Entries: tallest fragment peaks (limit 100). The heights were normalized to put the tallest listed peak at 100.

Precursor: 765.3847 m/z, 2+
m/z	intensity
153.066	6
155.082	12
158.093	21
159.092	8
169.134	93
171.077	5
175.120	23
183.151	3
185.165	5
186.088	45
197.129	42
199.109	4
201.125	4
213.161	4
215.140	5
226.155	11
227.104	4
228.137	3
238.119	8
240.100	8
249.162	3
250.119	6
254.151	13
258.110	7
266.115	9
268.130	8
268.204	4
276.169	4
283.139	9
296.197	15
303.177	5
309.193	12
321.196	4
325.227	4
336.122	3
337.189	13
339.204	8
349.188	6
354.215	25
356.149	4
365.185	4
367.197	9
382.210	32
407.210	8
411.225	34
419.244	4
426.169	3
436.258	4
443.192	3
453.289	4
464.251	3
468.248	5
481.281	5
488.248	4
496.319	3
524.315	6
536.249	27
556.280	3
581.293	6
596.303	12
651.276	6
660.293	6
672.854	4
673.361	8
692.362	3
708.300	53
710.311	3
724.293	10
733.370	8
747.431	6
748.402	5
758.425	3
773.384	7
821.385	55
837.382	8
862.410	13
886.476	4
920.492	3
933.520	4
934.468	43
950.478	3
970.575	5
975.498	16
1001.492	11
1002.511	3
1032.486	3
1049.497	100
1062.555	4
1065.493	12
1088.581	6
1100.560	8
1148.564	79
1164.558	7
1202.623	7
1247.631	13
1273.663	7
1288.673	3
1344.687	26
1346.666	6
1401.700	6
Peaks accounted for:
175.12 y1 +R
276.17 y2 +T
407.21 y3 +M
536.25 y4 +E
651.28 y5 +D
708.30 y6 +G
821.39 y7 +L
934.47 y8 +I
1049.50 y9 +D
1148.56 y10 +V
1247.63 y11 +V
1344.69 y12 +P
672.85 y12^2
1401.70 y13 +G
186.09 b2 +(+57.02)-AG
283.14 b3 +P
382.21 b4 +V
481.28 b5 +V
596.30 b6 +D
158.09 a2
354.22 a4
155.08 int. GP
169.13 int. PV-CO
197.13 int. PV
254.15 int. GPV
296.20 int. PVV
411.23 int. PVVD
Possible identities: {"(+57.02)-AGPVVDILGDEMTR": "75%", "another sequence or form": "25%"}
Observed mass: 1528.755 Da

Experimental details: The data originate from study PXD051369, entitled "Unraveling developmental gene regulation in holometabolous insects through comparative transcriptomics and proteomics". The origin of the sample is Bombyx mori. Proteolysis: trypsin. Fragmentation by HCD; spectra measured on Orbitrap Exploris 480.